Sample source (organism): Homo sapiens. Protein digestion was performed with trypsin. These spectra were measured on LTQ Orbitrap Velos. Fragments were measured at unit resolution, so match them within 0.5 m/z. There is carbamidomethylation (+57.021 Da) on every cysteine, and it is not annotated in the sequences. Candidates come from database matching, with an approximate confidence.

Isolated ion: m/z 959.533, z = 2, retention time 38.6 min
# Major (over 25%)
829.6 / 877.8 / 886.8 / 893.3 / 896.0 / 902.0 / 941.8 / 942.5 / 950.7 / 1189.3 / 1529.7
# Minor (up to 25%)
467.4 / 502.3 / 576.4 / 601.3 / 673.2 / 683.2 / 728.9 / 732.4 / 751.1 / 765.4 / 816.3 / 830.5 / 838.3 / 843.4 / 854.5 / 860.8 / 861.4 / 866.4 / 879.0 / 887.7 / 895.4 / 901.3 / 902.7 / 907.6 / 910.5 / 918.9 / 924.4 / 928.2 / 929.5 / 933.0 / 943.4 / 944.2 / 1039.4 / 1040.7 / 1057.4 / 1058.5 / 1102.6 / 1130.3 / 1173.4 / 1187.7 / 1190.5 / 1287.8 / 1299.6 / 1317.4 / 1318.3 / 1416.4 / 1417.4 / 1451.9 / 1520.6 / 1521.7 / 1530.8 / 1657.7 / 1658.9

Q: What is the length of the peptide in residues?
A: It has 17 residues.

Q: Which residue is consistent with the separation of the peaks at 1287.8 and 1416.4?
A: Subtraction gives 128.6, which matches the residue mass of glutamate (E) (129.0).

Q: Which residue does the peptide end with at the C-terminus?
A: Lysine (K)

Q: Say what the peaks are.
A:
502.3  y4
732.4  y6 +TE
861.4  y7 +E
1102.6  y9 +KI
1189.3  y10 +S
866.4  y15^2+
902.0  y16^2+ +A
601.3  b6
816.3  b8 +KS
1057.4  b10 +KI
1287.8  b12 +ET
1416.4  b13 +E
1529.7  b14 +I
765.4  b14^2+
1657.7  b15 +K
829.6  b15^2+
886.8  b16^2+ +N
843.4  y7-H2O
1299.6  y11-H2O
1039.4  b10-H2O
950.7  prec-H2O^2+
1190.5  y10 13C
1417.4  b13 13C
1530.8  b14 13C

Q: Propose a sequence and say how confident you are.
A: DALTAEKSKIETEIKNK, very high

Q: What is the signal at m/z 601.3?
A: m/z 601.3 is identified as b6, representing the first 6 residues (DALTAE), charge 1+.

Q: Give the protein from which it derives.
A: Calcyclin-binding protein (CACYBP, Q9HB71), residues 27 to 43.

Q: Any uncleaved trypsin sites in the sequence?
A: Missed sites: 3, after K7, K9 and K15.

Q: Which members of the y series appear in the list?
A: y4, y6, y7, y9, y10, y15 and y16.